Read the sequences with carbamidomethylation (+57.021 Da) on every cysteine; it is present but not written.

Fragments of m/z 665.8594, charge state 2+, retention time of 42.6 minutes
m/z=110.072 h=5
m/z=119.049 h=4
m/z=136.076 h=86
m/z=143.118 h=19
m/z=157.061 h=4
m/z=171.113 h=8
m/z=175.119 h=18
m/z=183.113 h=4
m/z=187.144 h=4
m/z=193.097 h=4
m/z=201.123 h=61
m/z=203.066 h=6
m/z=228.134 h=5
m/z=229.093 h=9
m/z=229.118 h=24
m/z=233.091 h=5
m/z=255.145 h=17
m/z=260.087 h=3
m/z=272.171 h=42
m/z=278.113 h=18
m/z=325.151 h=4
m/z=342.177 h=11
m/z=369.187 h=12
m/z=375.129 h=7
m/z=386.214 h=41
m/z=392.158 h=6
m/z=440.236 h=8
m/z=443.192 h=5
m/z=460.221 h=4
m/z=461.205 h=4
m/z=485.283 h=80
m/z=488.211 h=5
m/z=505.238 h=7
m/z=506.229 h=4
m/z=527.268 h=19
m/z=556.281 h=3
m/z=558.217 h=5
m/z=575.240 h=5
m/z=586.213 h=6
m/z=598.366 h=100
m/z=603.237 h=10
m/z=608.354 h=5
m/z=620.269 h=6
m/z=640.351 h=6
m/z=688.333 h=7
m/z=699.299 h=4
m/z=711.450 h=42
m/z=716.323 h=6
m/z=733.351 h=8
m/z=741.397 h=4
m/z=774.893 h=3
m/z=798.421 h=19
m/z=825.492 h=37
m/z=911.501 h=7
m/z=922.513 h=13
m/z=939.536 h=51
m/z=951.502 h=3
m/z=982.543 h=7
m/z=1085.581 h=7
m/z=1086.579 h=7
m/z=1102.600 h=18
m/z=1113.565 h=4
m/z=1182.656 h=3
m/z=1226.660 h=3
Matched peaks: 598.366 is y5+, 136.076 is Imm-Y, 485.283 is y4+, 201.123 is a2+, 939.536 is y8+, 711.450 is y6+, 272.171 is y2+, 386.214 is y3+, 825.492 is y7+, 229.118 is b2+, 278.113 is int. YN, 1102.600 is y9+, 175.119 is y1+, 255.145 is y2-NH3+, 922.513 is y8-NH3+, 369.187 is y3-NH3+, 342.177 is int. NNL, 603.237 is b5-NH3+, 229.093 is int. NN, 733.351 is b6+, 1086.579 is y9-NH3+ isotope, 505.238 is int. LYNN, 1085.581 is y9-NH3+, 716.323 is b6-NH3+, 392.158 is int. YNN, 620.269 is b5+, 488.211 is b4-H2O+, 228.134 is int. NL, 506.229 is b4+
Likeliest peptide: DLYNNLIVNPR
Confidence: very strong
Modified residues: none; Molecular formula: C59H95N17O18; Species: Homo sapiens; Observed mass: 1329.704 Da

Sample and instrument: Organism of origin: Homo sapiens. Ions fragmented via HCD.